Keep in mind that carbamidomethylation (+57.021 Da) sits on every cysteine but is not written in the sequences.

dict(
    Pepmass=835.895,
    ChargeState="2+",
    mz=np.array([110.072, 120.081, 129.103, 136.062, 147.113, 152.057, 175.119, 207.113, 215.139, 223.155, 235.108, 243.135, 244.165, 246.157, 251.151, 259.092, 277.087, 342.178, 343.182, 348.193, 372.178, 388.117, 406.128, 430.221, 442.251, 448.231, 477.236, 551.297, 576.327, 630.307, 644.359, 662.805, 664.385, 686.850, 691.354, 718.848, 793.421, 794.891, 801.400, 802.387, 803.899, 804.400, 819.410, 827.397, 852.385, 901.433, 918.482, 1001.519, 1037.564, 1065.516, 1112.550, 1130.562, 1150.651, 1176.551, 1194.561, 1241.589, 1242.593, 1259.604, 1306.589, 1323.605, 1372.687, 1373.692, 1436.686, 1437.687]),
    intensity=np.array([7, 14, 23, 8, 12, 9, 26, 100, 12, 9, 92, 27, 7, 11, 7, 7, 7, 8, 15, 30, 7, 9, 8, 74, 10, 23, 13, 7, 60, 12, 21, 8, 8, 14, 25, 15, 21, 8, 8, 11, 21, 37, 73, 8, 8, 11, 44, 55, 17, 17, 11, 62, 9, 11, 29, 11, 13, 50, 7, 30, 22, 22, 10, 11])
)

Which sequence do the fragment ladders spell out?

The precursor's neutral mass is 1669.775 Da, given m/z 835.895 and charge 2+.

y series, reading in from the C-terminus, initial value water plus a proton (19.018):
y1 175.119: +156.101 = R
y2 246.157: +71.038 = A
y 448.231: +202.074 = a gap, perhaps A + M, or D + S
y 576.327: +128.096 = K
y 691.354: +115.027 = D
y 819.410: +128.056 = Q
y 918.482: +99.072 = V
y 1065.516: +147.034 = M(+15.99)
y 1194.561: +129.045 = E
y 1323.605: +129.044 = E
y 1436.686: +113.081 = L/I
The last y ion falls 234.10 short of MH+, which corresponds to a gap, perhaps A + Y, or F + S, or H + P

Reading the b ions from the N-terminus, with a proton (1.007) as the start:
b2 235.108: +234.101 = a gap, perhaps A + Y, or F + S, or H + P
b3 348.193: +113.085 = L/I
b4 477.236: +129.043 = E
b 852.385: +375.149 = a gap (residues unknown)

Sequence with mass gaps: {234.101}LEEM[+15.9949]VQDK{202.074}AR. Each L may be isoleucine.

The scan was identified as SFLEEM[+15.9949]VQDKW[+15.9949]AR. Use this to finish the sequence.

234.101: SF, 234.100 by calculation
202.074: W[+15.9949], 202.074 by calculation
Peptide mass: 1669.777 Da (calculated).

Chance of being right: 99%
Interpreted peaks:
ion	m/z
y1	175.119
y2	246.157
y3	448.231
y4	576.327
y5	691.354
y6	819.410
y7	918.482
y8	1065.516
y9	1194.561
y10	1323.605
y11	1436.686
y11(2+)	718.848
b2	235.108
b3	348.193
b4	477.236
b7	852.385
y3-H2O	430.221
y6-H2O	801.400
y6-NH3	802.387
y8-CH4SO	1001.519
y9-CH4SO	1130.562
y9-H2O	1176.551
y10-CH4SO	1259.604
y11-CH4SO	1372.687
y11-CH4SO(2+)	686.850
a2	207.113
precursor-CH4SO(2+)	803.899
internal LE-CO	215.139
internal LE	243.135
internal EE	259.092
internal EM[+15.9949]	277.087
internal LEE	372.178
internal EEM[+15.9949]-H2O	388.117
internal EEM[+15.9949]	406.128
immonium F	120.081
precursor-CH4SO(2+) iso1	804.400
y11-CH4SO iso1	1373.692
y11 iso1	1437.687